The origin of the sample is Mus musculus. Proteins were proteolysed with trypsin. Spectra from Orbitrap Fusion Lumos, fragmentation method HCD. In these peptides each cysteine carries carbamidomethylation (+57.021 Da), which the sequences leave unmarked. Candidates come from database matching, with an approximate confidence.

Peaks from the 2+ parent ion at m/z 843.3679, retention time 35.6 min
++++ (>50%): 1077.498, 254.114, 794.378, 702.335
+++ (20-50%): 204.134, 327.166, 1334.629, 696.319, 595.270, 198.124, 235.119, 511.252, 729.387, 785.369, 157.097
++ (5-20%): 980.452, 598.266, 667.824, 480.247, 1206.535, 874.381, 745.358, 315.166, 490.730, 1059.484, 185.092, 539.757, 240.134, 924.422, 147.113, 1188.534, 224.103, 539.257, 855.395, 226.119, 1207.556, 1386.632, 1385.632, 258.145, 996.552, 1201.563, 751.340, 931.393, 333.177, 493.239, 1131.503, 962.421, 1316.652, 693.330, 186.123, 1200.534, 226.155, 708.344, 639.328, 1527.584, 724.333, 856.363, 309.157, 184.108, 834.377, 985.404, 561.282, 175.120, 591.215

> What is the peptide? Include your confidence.
SPS[Phospho]KEPHFTDFEGK
ID confidence: secure, 98%

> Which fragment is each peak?
* 147.113 = y1+
* 157.097 = a2+
* 185.092 = b2+
* 186.123 = y2-H2O+
* 204.134 = y2+
* 235.119 = internal PH
* 240.134 = internal KE-H2O
* 254.114 = b3-H3PO4+
* 258.145 = internal KE
* 315.166 = y3-H2O+
* 333.177 = y3+
* 480.247 = y4+
* 490.730 = y8++
* 511.252 = b5-H3PO4+
* 539.257 = y9++
* 539.757 = y9++ isotope
* 591.215 = b5-H2O+
* 595.270 = y5+
* 598.266 = internal PHFTD
* 667.824 = y11++
* 696.319 = y6+
* 702.335 = y12-H3PO4++
* 745.358 = b7-H3PO4+
* 794.378 = p-H3PO4++
* 962.421 = y8-H2O+
* 980.452 = y8+
* 1059.484 = y9-H2O+
* 1077.498 = y9+
* 1188.534 = y10-H2O+
* 1206.535 = y10+
* 1334.629 = y11+

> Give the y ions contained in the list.
y1, y2, y3, y4, y5, y6, y8, y9, y10 and y11.